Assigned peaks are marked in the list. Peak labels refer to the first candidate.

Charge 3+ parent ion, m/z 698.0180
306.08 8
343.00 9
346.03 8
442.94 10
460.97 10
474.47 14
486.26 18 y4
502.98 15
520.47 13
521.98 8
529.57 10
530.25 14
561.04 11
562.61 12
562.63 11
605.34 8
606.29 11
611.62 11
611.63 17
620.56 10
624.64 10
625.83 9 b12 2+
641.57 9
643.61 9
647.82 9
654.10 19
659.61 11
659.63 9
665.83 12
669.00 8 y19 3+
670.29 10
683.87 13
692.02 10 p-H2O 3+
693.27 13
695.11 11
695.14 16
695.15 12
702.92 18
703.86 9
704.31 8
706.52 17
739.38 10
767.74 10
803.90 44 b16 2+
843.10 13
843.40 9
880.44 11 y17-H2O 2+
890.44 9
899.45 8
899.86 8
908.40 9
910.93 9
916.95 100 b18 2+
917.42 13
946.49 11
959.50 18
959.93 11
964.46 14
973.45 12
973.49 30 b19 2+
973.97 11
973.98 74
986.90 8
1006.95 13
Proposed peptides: {"SNLSNTSHAPKLDPGSPELQ": "90%"}
PTMs: none | Elemental formula: C88H142N26O33 | Calculated monoisotopic mass: 2091.0233 Da | Error: +4.3 ppm | Bonds covered: 5 of 19 | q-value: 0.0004 | Protein: Fatty acid synthase (Fasn, P19096) | Residues: 1468-1487 | Measured neutral mass: 2091.032 Da | Stretches of unproven order: N2-L12, D13-S16, P17-E18

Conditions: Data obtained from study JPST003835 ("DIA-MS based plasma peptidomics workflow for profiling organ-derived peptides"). The sample originates from Mus musculus. Conditions of this sample: material: liver; extract: endogenous peptide extract. Keep in mind that nobody digested this sample with a protease before measuring it. The peptides were measured on timsTOF HT.